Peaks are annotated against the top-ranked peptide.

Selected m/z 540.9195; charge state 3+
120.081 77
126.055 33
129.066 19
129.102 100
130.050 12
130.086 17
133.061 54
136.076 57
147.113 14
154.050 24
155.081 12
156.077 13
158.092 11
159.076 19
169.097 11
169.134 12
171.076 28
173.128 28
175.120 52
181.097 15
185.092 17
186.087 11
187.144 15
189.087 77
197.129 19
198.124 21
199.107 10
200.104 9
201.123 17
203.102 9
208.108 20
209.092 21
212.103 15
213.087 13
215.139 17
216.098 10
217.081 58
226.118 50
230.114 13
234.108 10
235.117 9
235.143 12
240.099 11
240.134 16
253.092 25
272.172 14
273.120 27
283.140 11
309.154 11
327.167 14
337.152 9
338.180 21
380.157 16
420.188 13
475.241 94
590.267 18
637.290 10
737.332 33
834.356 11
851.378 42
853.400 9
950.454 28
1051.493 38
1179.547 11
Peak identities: y3 (475.241), a2 (189.087), F immonium (120.081), b2 (217.081), Y immonium (136.076), y1 (175.120), int. QP (226.118), y6 (851.378), y8 (1051.493), y5 (737.332), y7 (950.454), int. TV-CO (173.128), int. DH (253.092), y2 (338.180), int. QP-CO (198.124), y4 (590.267), int. TV (201.123), int. QT-H2O (212.103), int. PQT (327.167), int. QT (230.114), y1-NH3 (158.092), y9 (1179.547), y6-NH3 (834.356), int. PQT-H2O (309.154)
Proposed peptide: SEQPQTVNFDHYR (99%)
Modified residues: none
Precursor error: +2.4 ppm
Intensity explained: 53%
Backbone bonds with an ion: 10 of 12
Neutral mass: 1619.737 Da
Peptide ends: one end was not made by the enzyme

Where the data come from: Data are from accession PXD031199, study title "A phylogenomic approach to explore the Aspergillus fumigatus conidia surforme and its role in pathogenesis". Conditions of this sample: material: conidial surface peptides (trypsin shaving); medium: potato dextrose agar. Digested with trypsin. Recorded on Q Exactive HF.